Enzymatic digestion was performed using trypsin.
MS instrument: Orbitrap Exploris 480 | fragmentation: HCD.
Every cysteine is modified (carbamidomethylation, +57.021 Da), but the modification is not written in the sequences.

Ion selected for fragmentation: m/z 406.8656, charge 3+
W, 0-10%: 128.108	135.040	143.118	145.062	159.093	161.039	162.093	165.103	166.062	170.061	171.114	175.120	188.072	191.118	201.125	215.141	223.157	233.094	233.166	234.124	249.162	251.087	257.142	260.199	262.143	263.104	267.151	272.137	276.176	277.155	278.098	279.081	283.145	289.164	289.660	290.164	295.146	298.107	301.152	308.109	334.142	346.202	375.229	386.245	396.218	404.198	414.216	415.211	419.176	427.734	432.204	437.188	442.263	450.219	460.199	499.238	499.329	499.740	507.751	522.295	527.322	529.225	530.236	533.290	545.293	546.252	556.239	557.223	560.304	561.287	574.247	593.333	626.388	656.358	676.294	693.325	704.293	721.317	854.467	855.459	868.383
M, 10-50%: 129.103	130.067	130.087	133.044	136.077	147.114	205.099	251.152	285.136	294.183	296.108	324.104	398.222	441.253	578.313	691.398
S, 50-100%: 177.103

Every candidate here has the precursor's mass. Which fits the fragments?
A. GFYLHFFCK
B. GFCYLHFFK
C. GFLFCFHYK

Best fit: B
Matched b and y ions by option: 3 for A, 11 for B and 3 for C.

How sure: 99%
Marked peaks: y1-18 129.10, y1-17 130.09, imm C(cam) 133.04, imm Y 136.08, y1 147.11, a2 177.10, b2 205.10, internal LH-28 223.16, internal LH 251.15, internal HF-28 257.14, internal FF-28 267.15, y2-17 277.16, internal HF 285.14, y4^2+ 289.66, y2 294.18, internal FF 295.15, internal CY-28 296.11, internal FC 308.11, internal CY 324.10, y5^2+ 346.20, internal LHF 398.22, internal YLH 414.22, y6^2+ 427.73, internal HFF 432.20, internal CYL 437.19, y3 441.25, y7-17^2+ 499.24, y7-17^2+ isotope 499.74, y7^2+ 507.75, internal LHFF 545.29, y4-18 560.30, y4-17 561.29, internal CYLH 574.25, y4 578.31, y5 691.40, y6 854.47